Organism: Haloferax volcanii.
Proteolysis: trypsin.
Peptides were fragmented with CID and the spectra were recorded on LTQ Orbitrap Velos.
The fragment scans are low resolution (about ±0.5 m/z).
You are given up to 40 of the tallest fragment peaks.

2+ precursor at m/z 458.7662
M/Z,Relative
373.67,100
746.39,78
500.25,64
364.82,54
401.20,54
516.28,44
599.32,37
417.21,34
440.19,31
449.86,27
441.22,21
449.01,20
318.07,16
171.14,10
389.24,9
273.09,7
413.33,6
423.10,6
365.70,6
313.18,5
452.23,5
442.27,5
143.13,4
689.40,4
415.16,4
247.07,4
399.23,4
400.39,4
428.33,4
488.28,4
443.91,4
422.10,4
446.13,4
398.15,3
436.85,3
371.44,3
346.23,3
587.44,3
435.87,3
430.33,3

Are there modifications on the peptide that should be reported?
No reportable modification.

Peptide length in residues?
A total of 8 residues.

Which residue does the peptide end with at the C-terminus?
R (arginine).

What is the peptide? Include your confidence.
{"AVFVVPER": 0.99}

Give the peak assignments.
y6^2	373.67
y6	746.39
y4	500.25
y3	401.20
b5	516.28
y5	599.32
b4	417.21
prec-18^2	449.86
b3	318.07
b2	171.14
a4	389.24
a2	143.13
b4-18	399.23
a5	488.28

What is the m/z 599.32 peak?
The peak at m/z 599.32 comes from y5, that is, the last 5 residues (VVPER), charge 1+.

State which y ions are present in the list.
y3, y4, y5 and y6.

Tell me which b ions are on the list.
b2, b3, b4 and b5.